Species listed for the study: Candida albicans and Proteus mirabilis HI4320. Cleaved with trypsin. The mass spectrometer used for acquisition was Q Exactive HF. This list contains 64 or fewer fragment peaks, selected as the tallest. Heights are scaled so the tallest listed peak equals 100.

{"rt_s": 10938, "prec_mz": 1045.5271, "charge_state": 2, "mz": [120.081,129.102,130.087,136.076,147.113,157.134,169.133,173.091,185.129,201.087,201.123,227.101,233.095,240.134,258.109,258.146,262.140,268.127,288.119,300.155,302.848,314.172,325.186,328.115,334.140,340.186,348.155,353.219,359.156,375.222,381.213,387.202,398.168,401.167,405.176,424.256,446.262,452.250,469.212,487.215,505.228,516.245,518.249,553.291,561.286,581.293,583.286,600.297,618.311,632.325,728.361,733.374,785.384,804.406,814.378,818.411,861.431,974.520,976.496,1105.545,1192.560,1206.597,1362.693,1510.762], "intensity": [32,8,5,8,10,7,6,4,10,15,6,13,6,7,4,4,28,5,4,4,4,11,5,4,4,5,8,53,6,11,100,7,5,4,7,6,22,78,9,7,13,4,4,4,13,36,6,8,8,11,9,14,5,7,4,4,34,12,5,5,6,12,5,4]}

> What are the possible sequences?
(pyro)-QGVLAEFGVTMIGATADAIDK (0.99)

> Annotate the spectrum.
b4: 381.21
b5: 452.25
a4: 353.22
b6: 581.29
y9: 861.43
imm F: 120.08
y2: 262.14
y4: 446.26
int AE: 201.09
y7: 733.37
y5: 561.29
y10: 974.52
y12: 1206.60
int LAE: 314.17
y6: 632.33
y3: 375.22
y1: 147.11
int LA: 185.13
b7: 728.36
y1-H2O: 129.10
int AEF: 348.16
a3: 240.13
y8: 804.41
int AEFG: 405.18
int LA-CO: 157.13
int ATAD: 359.16
int TM: 233.10
int VT: 201.12
a5: 424.26
b8: 785.38
b3: 268.13
y11: 1105.55
y1-NH3: 130.09
y14: 1362.69
int TAD: 288.12
int DAI: 300.16
int GVT: 258.15
int EFG: 334.14
int AT: 173.09
int ADA: 258.11

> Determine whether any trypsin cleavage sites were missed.
Missed cleavages: none.

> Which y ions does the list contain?
y1, y2, y3, y4, y5, y6, y7, y8, y9, y10, y11, y12 and y14.

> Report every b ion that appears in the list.
b3, b4, b5, b6, b7 and b8.

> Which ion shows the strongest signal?
At m/z 381.213: b4, corresponding to the first 4 residues (QGVL), charge 1+.